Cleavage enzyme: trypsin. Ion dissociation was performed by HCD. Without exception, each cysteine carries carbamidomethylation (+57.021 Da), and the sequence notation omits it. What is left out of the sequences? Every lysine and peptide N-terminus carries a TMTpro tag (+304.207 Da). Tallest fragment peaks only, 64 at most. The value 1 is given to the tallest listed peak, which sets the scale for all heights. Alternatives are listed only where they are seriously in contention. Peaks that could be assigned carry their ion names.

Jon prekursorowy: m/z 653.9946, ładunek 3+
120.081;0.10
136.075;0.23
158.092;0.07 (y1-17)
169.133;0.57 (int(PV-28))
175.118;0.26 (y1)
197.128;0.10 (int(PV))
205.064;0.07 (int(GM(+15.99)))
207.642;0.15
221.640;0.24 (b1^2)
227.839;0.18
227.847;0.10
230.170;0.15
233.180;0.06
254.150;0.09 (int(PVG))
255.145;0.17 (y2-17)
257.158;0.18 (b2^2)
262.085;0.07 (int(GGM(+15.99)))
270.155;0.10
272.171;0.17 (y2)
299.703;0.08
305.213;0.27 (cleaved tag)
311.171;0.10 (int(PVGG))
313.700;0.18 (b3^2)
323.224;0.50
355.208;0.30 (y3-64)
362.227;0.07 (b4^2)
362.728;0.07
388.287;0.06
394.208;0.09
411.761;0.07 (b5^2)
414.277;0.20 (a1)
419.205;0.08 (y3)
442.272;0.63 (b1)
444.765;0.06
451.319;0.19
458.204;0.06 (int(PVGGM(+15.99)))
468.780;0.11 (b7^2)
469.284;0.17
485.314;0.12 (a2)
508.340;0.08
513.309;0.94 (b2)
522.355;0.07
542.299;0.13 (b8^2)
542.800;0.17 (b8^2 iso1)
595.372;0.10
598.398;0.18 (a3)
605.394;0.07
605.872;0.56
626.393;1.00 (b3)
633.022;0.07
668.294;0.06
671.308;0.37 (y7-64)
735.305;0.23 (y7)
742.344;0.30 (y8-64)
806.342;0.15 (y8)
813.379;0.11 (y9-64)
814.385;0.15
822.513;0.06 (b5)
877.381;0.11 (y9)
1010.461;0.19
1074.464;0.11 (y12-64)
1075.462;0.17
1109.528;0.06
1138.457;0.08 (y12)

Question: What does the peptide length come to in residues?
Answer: Residues: 17.

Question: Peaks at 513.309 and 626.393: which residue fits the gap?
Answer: Measured gap 113.084 versus residue mass 113.084: a match to leucine or isoleucine (L/I).

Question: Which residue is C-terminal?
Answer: The residue is arginine (R).

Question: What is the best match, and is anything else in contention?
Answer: HALPVGGM(+15.99)AAGSGDM(+15.99)PR
ID confidence: 0.99

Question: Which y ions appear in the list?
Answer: y1, y2, y3, y7, y8, y9 and y12.

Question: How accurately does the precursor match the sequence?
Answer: The calculated m/z equals 653.9948; accordingly, the error equals -0.4 ppm.

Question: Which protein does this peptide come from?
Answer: T-complex protein 11-like protein 1 (TCP11L1, Q9NUJ3), residues 282 to 298.